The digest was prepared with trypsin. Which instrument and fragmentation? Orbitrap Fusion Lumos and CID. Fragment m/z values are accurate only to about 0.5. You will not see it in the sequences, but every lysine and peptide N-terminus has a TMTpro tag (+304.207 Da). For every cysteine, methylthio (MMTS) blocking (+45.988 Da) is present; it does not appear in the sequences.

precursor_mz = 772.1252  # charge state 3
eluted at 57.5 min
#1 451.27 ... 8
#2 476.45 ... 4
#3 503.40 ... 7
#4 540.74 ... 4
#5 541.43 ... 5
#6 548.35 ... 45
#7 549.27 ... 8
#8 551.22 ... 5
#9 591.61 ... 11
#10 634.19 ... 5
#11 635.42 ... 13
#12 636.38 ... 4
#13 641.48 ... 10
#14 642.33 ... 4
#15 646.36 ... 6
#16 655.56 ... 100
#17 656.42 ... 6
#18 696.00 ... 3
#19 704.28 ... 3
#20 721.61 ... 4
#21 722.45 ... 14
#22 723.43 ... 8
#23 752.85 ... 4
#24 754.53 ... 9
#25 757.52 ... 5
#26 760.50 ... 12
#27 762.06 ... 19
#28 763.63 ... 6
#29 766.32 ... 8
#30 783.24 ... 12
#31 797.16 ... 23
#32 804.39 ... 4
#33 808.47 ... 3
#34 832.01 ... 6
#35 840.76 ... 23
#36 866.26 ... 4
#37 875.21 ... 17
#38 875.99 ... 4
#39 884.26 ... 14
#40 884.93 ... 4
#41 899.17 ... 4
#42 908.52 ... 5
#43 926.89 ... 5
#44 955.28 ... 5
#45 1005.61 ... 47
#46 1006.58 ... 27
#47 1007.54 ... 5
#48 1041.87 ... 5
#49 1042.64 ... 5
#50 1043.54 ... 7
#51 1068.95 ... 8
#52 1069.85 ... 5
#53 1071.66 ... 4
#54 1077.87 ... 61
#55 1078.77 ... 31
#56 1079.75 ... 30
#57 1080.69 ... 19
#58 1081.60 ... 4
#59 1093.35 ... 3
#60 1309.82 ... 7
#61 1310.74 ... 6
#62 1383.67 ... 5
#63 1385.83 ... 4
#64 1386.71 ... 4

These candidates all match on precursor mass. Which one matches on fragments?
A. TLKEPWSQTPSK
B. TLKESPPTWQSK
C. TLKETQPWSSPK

TLKETQPWSSPK, candidate C.

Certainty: almost certain, 99%
Peaks accounted for: y1 451.27; b3^2+ 476.45; y6^2+ 503.40; y2 548.35; y2 13C 549.27; b5^2+ 591.61; y3 635.42; y3 13C 636.38; b6^2+ 655.56; y4 722.45; y4 13C 723.43; precursor-H2O^3+ 766.32; b8^2+ 797.16; b9^2+ 840.76; b10-H2O^2+ 875.21; b10^2+ 884.26; y5 908.52; y11^2+ 955.28; y6 1005.61; y6 13C 1006.58; b6 1309.82; b6 13C 1310.74